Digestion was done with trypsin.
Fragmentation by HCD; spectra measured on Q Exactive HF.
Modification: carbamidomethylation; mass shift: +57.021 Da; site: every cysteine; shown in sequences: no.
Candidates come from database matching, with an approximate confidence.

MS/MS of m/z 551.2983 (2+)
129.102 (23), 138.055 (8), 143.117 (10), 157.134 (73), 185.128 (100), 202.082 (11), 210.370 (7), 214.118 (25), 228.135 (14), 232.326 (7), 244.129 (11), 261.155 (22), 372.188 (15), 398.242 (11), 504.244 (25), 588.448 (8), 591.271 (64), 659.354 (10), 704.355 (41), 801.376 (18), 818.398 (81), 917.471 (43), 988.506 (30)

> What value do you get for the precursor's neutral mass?
With 1.00728 as the proton mass, (m/z − 1.00728) × 2 = 1100.582 Da.

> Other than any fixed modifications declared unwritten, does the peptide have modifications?
Nope.

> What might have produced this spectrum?
LAVNLSNENK (secure, 99%)

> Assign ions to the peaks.
y2 261.155 | y4 504.244 | y5 591.271 | y6 704.355 | y7 818.398 | y8 917.471 | y9 988.506 | b2 185.128 | b4 398.242 | y1-H2O 129.102 | y2-NH3 244.129 | y3-H2O 372.188 | y7-NH3 801.376 | a2 157.134 | int(SN) 202.082 | int(VN) 214.118 | int(NL) 228.135

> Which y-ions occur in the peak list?
y2, y4, y5, y6, y7, y8 and y9.

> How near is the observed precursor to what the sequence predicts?
The calculated m/z equals 551.2986; accordingly, the error equals -0.5 ppm.

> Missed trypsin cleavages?
No, none.

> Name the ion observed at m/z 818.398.
The m/z 818.398 peak is y7, meaning the last 7 residues (NLSNENK), charge 1+.